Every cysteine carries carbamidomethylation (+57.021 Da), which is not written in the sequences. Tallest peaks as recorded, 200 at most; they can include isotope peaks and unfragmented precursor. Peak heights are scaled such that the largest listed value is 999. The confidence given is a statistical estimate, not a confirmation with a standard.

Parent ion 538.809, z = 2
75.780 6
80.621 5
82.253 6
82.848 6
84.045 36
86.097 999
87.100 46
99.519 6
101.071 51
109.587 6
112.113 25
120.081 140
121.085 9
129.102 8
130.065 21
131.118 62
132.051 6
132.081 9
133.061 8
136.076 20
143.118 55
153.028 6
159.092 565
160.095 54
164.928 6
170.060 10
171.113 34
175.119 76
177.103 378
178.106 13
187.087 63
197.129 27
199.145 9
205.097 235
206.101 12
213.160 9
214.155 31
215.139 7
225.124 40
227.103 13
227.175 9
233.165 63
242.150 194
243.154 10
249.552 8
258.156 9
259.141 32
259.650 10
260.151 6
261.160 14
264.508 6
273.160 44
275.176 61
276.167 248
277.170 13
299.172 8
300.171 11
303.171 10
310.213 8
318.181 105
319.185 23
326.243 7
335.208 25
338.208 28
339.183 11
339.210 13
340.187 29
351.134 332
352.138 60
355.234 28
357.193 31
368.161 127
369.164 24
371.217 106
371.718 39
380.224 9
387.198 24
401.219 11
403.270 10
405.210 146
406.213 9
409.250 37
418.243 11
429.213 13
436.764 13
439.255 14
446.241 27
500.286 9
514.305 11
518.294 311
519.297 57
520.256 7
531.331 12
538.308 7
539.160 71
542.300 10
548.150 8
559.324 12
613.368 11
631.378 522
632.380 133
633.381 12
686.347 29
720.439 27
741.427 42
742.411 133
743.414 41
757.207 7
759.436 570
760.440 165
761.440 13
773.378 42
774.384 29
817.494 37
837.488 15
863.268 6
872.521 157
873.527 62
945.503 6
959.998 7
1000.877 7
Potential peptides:
1. GFIQLLETR: 99%
Mods: none
Theoretical neutral mass: 1075.6026 Da
Intensity explained: 71%
Bond coverage: 7 of 8
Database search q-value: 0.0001
Protein's organism: Synechocystis sp.
Neutral mass: 1075.603 Da
Order not fixed by the main ion series: G1-F2
Labelled peaks: [(175.119, "y1 +R"), (276.167, "y2 +T"), (405.210, "y3 +E"), (518.294, "y4 +L"), (259.650, "y4++"), (631.378, "y5 +L"), (759.436, "y6 +Q"), (380.224, "y6++"), (872.521, "y7 +I"), (436.764, "y7++"), (205.097, "b2 +GF"), (318.181, "b3 +I"), (446.241, "b4 +Q"), (559.324, "b5 +L"), (258.156, "y2-H2O"), (259.141, "y2-NH3"), (387.198, "y3-H2O"), (500.286, "y4-H2O"), (613.368, "y5-H2O"), (741.427, "y6-H2O"), (742.411, "y6-NH3"), (371.217, "y6-H2O++"), (187.087, "b2-H2O"), (300.171, "b3-H2O"), (429.213, "b4-NH3"), (542.300, "b5-NH3"), (177.103, "a2"), (418.243, "a4"), (531.331, "a5"), (214.155, "internal-IQ-CO"), (227.175, "internal-LL"), (233.165, "internal-FI-CO"), (242.150, "internal-IQ"), (261.160, "internal-FI"), (355.234, "internal-IQL"), (84.045, "immonium E-H2O"), (86.097, "immonium L/I"), (101.071, "immonium Q"), (120.081, "immonium F"), (87.100, "immonium L/I 13C"), (121.085, "immonium F 13C"), (178.106, "a2 13C"), (206.101, "b2 13C"), (243.154, "internal-IQ 13C"), (260.151, "y4++ 13C"), (277.170, "y2 13C"), (319.185, "b3 13C"), (371.718, "y6-H2O++ 13C"), (406.213, "y3 13C"), (519.297, "y4 13C"), (632.380, "y5 13C"), (633.381, "y5 13C2"), (743.414, "y6-NH3 13C"), (760.440, "y6 13C"), (761.440, "y6 13C2"), (873.527, "y7 13C")]

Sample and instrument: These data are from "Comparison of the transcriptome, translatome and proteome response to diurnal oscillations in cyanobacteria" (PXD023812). The analysed material came from Synechocystis sp. PCC 6803 substr. GT-I. Conditions of this sample: strain: PCC 6803 substrain GT-I; material: cells; medium: BG-11; setting: turbidostat photobioreactor, artificial day-night light regime, 7% CO2. The enzyme used for digestion was trypsin. How were the spectra acquired? On Q Exactive HF, using HCD.